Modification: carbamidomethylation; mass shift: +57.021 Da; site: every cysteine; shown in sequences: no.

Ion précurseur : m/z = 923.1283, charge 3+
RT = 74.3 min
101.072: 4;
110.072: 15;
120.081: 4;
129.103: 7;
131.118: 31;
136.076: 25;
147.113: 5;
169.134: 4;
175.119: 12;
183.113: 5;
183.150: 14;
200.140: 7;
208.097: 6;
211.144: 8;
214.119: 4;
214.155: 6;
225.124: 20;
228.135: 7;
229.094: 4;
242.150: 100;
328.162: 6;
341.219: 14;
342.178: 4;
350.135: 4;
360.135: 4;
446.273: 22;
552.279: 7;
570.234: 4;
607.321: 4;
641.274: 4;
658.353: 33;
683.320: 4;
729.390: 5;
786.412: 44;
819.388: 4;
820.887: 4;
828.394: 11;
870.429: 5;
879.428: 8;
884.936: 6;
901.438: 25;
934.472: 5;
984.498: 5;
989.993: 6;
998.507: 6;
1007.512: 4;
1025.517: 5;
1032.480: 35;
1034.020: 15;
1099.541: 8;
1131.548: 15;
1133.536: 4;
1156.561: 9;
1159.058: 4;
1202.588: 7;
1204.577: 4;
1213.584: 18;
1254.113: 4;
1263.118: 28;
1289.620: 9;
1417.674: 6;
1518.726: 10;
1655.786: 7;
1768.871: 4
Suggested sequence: IQVNNMAQVLHTQSAVMDGAPDSALR as its M+1 isotope
Certainty: 90%
Calculated mass: 2765.3589 Da | Cleavages seen: 21 of 25 | From protein: Transcriptional-regulating factor 1 (TRERF1, Q96PN7) | Residues: 157-182 | Neutral mass: 2766.363 Da (M+1 peak)
What each peak is:
101.072: 4 "imm(Q)";
110.072: 15 "imm(H)";
120.081: 4 "unknown";
129.103: 7 "unknown";
131.118: 31 "unknown";
136.076: 25 "unknown";
147.113: 5 "unknown";
169.134: 4 "unknown";
175.119: 12 "y1";
183.113: 5 "unknown";
183.150: 14 "unknown";
200.140: 7 "QV-CO internal";
208.097: 6 "unknown";
211.144: 8 "unknown";
214.119: 4 "VN internal";
214.155: 6 "a2";
225.124: 20 "b2-NH3";
228.135: 7 "QV internal";
229.094: 4 "NN internal";
242.150: 100 "b2";
328.162: 6 "VNN internal";
341.219: 14 "b3";
342.178: 4 "QVN internal";
350.135: 4 "unknown";
360.135: 4 "NNM internal";
446.273: 22 "y4";
552.279: 7 "b5-NH3";
570.234: 4 "unknown";
607.321: 4 "unknown";
641.274: 4 "unknown";
658.353: 33 "y6";
683.320: 4 "b6-NH3";
729.390: 5 "y7";
786.412: 44 "y8";
819.388: 4 "y16-H2O++";
820.887: 4 "unknown";
828.394: 11 "y16++";
870.429: 5 "unknown";
879.428: 8 "unknown";
884.936: 6 "y17++";
901.438: 25 "y9";
934.472: 5 "y18++";
984.498: 5 "unknown";
989.993: 6 "y19-NH3++";
998.507: 6 "b9";
1007.512: 4 "unknown";
1025.517: 5 "unknown";
1032.480: 35 "y10";
1034.020: 15 "y20++";
1099.541: 8 "y21++";
1131.548: 15 "y11";
1133.536: 4 "unknown";
1156.561: 9 "y22++";
1159.058: 4 "unknown";
1202.588: 7 "y12";
1204.577: 4 "b23++";
1213.584: 18 "y23++";
1254.113: 4 "y24-H2O++";
1263.118: 28 "y24++";
1289.620: 9 "y13";
1417.674: 6 "y14";
1518.726: 10 "y15";
1655.786: 7 "y16";
1768.871: 4 "y17"

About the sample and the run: Sampled organism(s): Homo sapiens. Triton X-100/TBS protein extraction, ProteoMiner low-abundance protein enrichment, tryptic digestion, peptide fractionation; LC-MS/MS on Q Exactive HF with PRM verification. Sample conditions: material: bladder tissue; method: LC-MS/MS, Q Exactive HF. Digest: trypsin. How were the ions fragmented? By HCD.